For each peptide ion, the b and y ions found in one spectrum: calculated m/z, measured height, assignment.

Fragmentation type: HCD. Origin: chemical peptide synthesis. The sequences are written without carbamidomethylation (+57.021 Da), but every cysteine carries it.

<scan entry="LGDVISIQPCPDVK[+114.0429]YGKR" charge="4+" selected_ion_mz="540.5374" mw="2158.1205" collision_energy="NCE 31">
<mass>171.113 175.119 286.140 360.235 385.208 432.756 445.228 498.292 523.299 538.796 585.324 618.811 667.338 698.408 731.367 765.437 831.425 864.505 979.532 1076.585 1236.615</mass>
<h>3.0 5.0 10.0 3.0 12.0 4.0 17.0 6.0 6.0 43.0 12.0 19.0 100.0 3.0 3.0 6.0 3.0 6.0 3.0 36.0 1.0</h>
<ann>"b2" "y1" "b3" "y3" "b4" "y6++" "y10+++" "b5" "y4" "y8++" "b6" "y9++" "y10++" "b7" "y11++" "y5" "y13++" "y6" "y7" "y8" "y9"</ann>
</scan>

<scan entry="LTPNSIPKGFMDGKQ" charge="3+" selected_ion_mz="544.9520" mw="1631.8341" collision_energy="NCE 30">
<mass>147.076 215.139 275.171 332.193 447.220 504.253 513.267 578.260 604.311 661.332 709.858 725.329 760.382 782.350 1007.498</mass>
<h>100.0 61.1 9.3 20.4 14.8 40.7 11.1 7.4 24.1 31.5 88.9 5.6 14.8 18.5 38.9</h>
<ann>"y1" "b2" "y2" "y3" "y4" "y9++" "b5" "y5" "y11++" "y12++" "y13++" "y6" "y14++" "y7" "y9"</ann>
</scan>

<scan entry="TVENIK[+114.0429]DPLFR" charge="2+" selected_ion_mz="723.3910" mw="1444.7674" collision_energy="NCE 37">
<mass>175.119 201.123 322.187 330.166 435.271 444.209 445.248 501.790 532.324 557.293 647.351 889.489 1002.573 1116.616 1245.659</mass>
<h>9.0 16.0 4.0 4.0 1.0 4.0 1.0 2.0 100.0 3.0 15.0 21.0 8.0 10.0 12.0</h>
<ann>"y1" "b2" "y2" "b3" "y3" "b4" "y6++" "y7++" "y4" "b5" "y5" "y6" "y7" "y8" "y9"</ann>
</scan>

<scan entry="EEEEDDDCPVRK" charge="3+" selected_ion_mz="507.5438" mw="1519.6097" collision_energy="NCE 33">
<mass>147.113 250.171 259.092 303.214 330.187 387.700 402.282 445.213 499.335 502.727 567.248 631.770 659.366 696.291 774.393 889.420 1004.447 1133.489</mass>
<h>16.0 9.0 18.0 22.0 42.0 29.0 8.0 43.0 100.0 77.0 42.0 30.0 38.0 2.0 15.0 10.0 13.0 2.0</h>
<ann>"y1" "y4++" "b2" "y2" "y5++" "y6++" "y3" "y7++" "y4" "y8++" "y9++" "y10++" "y5" "y11++" "y6" "y7" "y8" "y9"</ann>
</scan>

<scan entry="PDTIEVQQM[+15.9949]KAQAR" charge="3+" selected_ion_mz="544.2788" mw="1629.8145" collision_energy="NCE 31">
<mass>175.119 213.087 246.156 314.135 360.695 374.215 427.219 445.252 488.753 538.287 556.261 573.347 593.792 602.809 655.330 659.351 709.875 720.382 767.388 848.441 976.499 1075.568 1204.610</mass>
<h>26.0 70.0 7.0 58.0 5.0 17.0 8.0 36.0 14.0 72.0 20.0 27.0 18.0 81.0 8.0 53.0 93.0 22.0 100.0 21.0 16.0 10.0 7.0</h>
<ann>"y1" "b2" "y2" "b3" "y6++" "y3" "b4" "y4" "y8++" "y9++" "b5" "y5" "b10++" "y10++" "b6" "y11++" "y12++" "y6" "y13++" "y7" "y8" "y9" "y10"</ann>
</scan>

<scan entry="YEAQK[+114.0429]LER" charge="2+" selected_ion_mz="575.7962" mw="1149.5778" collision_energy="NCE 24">
<mass>175.119 293.113 304.162 364.150 394.225 417.246 429.743 492.209 494.265 659.383 734.347 787.442 847.431 858.479 976.473 987.522</mass>
<h>10.0 58.0 13.0 12.0 3.0 16.0 44.0 6.0 12.0 26.0 7.0 25.0 6.0 100.0 7.0 12.0</h>
<ann>"y1" "b2" "y2" "b3" "y5++" "y3" "y6++" "b4" "y7++" "y4" "b5" "y5" "b6" "y6" "b7" "y7"</ann>
</scan>